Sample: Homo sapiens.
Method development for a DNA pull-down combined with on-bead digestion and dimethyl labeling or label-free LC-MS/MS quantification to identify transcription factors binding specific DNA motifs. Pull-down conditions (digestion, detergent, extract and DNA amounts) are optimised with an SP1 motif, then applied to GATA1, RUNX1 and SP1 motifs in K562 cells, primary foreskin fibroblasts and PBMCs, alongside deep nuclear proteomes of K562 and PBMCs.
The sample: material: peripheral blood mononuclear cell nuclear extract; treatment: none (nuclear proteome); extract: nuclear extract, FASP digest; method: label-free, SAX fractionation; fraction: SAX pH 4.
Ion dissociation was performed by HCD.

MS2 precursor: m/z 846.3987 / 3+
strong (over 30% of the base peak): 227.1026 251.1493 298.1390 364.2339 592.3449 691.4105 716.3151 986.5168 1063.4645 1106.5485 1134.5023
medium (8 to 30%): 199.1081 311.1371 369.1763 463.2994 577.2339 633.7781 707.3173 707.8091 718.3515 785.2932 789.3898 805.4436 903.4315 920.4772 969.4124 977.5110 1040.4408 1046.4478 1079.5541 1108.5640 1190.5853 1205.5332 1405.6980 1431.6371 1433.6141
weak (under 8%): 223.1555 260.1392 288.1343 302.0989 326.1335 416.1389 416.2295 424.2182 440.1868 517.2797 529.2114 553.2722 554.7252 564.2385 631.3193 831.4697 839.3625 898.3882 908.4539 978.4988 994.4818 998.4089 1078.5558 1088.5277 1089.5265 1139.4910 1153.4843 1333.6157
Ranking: {"LHIVEVNDGEPEAAC[Carbamidomethyl]NASNTHIF": "99%"}
Mods: carbamidomethylation on C15
Calculated mass: 2536.1653 Da
Precursor mass error: +3.6 ppm
Share of listed intensity explained: 70%
Bonds covered: 18 of 22
Protein match: T-box transcription factor TBX21 (TBX21, Q9UL17)
Protein positions: 270-292
Matched peaks: 199.1081: int(EP-CO); 223.1555: a2; 227.1026: int(EP); 251.1493: b2; 298.1390: int(PEA); 302.0989: int(DGE); 364.2339: b3; 369.1763: int(PEAA); 416.1389: int(NDGE); 416.2295: y3; 440.1868: int(SNTH); 463.2994: b4; 517.2797: y4; 529.2114: int(PEAAC[Carbamidomethyl]); 592.3449: b5; 631.3193: y5; 691.4105: b6; 707.3173: y13-H2O^2; 707.8091: y13-NH3^2; 716.3151: y13^2; 718.3515: y6; 789.3898: y7; 805.4436: b7; 903.4315: y8; 920.4772: b8; 977.5110: b9; 1046.4478: y9-NH3; 1063.4645: y9; 1078.5558: a10; 1088.5277: b10-H2O; 1089.5265: b10-NH3; 1106.5485: b10; 1134.5023: y10; 1205.5332: y11; 1431.6371: y13